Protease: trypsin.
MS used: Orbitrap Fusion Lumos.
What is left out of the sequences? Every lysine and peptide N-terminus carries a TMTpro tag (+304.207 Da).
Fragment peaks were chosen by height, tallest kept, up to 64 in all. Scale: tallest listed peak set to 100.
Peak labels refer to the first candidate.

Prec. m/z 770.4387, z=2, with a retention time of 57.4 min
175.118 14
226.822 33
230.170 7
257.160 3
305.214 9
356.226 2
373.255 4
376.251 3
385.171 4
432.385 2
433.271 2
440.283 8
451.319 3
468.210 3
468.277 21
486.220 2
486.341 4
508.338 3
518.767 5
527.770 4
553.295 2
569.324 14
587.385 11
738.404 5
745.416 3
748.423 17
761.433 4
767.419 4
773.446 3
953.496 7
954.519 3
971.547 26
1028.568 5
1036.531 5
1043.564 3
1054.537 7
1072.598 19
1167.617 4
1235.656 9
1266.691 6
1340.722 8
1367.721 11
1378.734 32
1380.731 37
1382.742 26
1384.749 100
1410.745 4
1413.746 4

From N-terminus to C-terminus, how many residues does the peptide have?
It contains 11 residues.

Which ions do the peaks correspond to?
- 175.12: y1+ +R
- 373.26: y3+ +VV
- 486.34: y4+ +I
- 587.39: y5+ +T
- 773.45: y7+ +GE
- 971.55: y9+ +PT
- 1072.60: y10+ +T
- 468.28: b1+ +Y
- 569.32: b2+ +T
- 767.42: b4+ +PT
- 953.50: b6+ +GE
- 1054.54: b7+ +T
- 1167.62: b8+ +I
- 1266.69: b9+ +V
- 257.16: y2-NH3+
- 356.23: y3-NH3+
- 954.52: y9-NH3+
- 1036.53: b7-H2O+
- 440.28: a1+
- 761.43: prec-H2O++
- 385.17: internal-PTGE
- 486.22: internal-PTGET
- 305.21: whole tag

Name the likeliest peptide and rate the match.
YTPTGETIVVR
ID confidence: almost certain

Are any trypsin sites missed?
None.

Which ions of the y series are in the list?
y1, y3, y4, y5, y7, y9 and y10.

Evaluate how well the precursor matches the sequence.
The m/z calculates to 770.4387, so the error is 0.0 ppm.